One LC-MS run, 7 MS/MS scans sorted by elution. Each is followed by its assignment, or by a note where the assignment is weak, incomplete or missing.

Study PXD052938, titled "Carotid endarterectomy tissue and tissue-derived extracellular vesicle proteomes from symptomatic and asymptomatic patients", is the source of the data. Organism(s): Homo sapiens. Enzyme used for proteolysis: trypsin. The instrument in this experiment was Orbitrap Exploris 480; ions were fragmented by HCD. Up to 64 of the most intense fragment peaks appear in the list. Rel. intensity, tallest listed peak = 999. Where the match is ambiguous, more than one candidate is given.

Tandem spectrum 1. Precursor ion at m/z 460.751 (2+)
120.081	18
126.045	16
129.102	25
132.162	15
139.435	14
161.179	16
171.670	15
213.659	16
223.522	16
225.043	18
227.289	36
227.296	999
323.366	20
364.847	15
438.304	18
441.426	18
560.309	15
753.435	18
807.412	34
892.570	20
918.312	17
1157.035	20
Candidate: no peptide assigned

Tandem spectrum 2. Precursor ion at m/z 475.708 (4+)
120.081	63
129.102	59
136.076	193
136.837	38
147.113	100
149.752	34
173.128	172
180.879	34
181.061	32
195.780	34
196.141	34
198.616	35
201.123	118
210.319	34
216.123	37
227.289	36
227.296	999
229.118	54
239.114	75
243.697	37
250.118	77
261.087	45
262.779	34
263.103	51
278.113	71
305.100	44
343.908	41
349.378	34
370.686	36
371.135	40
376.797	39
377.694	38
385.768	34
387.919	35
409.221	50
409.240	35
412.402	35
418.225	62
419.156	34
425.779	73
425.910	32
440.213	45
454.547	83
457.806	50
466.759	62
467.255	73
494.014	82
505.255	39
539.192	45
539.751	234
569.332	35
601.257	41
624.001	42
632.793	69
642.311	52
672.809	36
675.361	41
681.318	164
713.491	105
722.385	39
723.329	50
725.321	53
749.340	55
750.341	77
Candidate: NYNM(ox)PWGAGHNHC(cam)LGR (confidence 0.90)
Protein: Prostacyclin synthase (PTGIS, Q16647)
Taxon: Homo sapiens
Residues the ladder does not order: N1-Y2, N3-M4, G7-N11, C13-R16
Ion assignments:
136.076	imm Y
250.118	a2
261.087	b2-NH3
278.113	b2
454.547	y12^3
505.255	y4
539.192	b4
539.751	y10^2
632.793	y11^2
642.311	y5
672.809	y12-NH3^2
681.318	y12^2

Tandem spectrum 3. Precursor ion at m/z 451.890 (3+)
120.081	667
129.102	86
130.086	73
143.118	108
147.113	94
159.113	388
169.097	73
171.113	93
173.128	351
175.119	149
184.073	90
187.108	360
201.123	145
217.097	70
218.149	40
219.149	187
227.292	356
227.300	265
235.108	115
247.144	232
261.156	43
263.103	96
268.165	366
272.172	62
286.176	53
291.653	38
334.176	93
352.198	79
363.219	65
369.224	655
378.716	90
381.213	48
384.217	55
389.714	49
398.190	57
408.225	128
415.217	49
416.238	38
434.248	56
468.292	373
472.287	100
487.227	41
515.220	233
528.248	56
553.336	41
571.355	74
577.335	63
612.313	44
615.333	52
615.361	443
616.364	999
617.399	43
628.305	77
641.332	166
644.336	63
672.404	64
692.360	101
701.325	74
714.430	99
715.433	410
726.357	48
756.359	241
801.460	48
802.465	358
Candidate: NRDELNGFFNK (confidence 0.90)
Protein: Thromboxane-A synthase (TBXAS1, P24557)
Taxon: Homo sapiens
Residues the ladder does not order: N1-E4, G7-F8
Ion assignments:
120.081	imm F
129.102	y1-H2O
130.086	y1-NH3
147.113	y1
261.156	y2
408.225	y3
487.227	a4
515.220	b4
612.313	y5
628.305	b5
726.357	y6
Probable second peptide in the scan: VSVFVPPR, charge 2, m/z 450.77; its peaks: y1 175.119, b2 187.108, y2 272.172, b3 286.176, y3 369.224, y4 468.292, y5 615.361, y6 714.430, y7 801.460

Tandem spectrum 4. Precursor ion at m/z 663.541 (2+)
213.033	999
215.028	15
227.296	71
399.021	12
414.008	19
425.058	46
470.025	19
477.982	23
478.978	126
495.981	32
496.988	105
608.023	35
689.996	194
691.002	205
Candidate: no confident match

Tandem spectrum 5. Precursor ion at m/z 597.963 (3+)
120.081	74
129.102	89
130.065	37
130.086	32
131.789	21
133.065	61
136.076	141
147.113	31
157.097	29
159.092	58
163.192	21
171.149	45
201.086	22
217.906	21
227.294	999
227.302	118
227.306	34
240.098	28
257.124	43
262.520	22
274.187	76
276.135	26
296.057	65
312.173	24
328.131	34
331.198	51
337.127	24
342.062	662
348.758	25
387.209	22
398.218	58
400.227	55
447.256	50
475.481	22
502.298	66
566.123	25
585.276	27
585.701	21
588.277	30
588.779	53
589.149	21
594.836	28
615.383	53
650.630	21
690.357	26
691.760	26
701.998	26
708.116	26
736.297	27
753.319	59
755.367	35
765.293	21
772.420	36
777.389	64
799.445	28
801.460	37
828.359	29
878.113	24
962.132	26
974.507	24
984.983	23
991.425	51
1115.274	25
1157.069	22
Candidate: DGRQQQDYWLIDVR (confidence 0.90)
Protein: Aminopeptidase N (ANPEP, P15144)
Taxon: Homo sapiens
Residues the ladder does not order: D1-Q5, Q6-D7, I11-D12, V13-R14
Ion assignments:
136.076	imm Y
159.092	imm W
274.187	y2
502.298	y4
585.276	b5
615.383	y5
801.460	y6
828.359	b7
991.425	b8

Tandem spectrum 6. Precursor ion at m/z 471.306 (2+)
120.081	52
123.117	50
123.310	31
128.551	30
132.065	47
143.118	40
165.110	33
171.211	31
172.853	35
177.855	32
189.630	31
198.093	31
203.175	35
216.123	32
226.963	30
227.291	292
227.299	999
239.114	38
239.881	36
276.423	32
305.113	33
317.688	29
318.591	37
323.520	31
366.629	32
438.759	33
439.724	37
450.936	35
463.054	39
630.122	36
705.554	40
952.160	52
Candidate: unassigned

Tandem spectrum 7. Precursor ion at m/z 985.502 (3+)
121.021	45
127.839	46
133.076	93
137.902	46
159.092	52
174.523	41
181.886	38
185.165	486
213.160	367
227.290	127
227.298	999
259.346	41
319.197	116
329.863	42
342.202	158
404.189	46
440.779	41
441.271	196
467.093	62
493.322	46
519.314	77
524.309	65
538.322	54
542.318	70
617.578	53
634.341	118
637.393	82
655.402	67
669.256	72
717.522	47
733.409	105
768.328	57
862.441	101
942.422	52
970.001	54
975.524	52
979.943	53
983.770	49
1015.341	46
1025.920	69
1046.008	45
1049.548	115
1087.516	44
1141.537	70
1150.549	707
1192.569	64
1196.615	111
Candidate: VILDLTPNYRGENSWFSTQVDTVATK (confidence 0.90)
Protein: Amino acid transporter heavy chain SLC3A2 (SLC3A2, P08195)
Taxon: Homo sapiens
Residues the ladder does not order: V1-I2, L3-D4, L5-T6, P7-W15, S17-Q19, T22-V23, A24-K26
Ion assignments:
159.092	imm W
185.165	a2
213.160	b2
319.197	y3
342.202	internal-ILD
441.271	b4
519.314	y5
634.341	y6
637.393	b6-H2O
655.402	b6
733.409	y7
1049.548	y10
1141.537	y20-H2O^2
1150.549	y20^2
1192.569	y21-NH3^2
1196.615	y11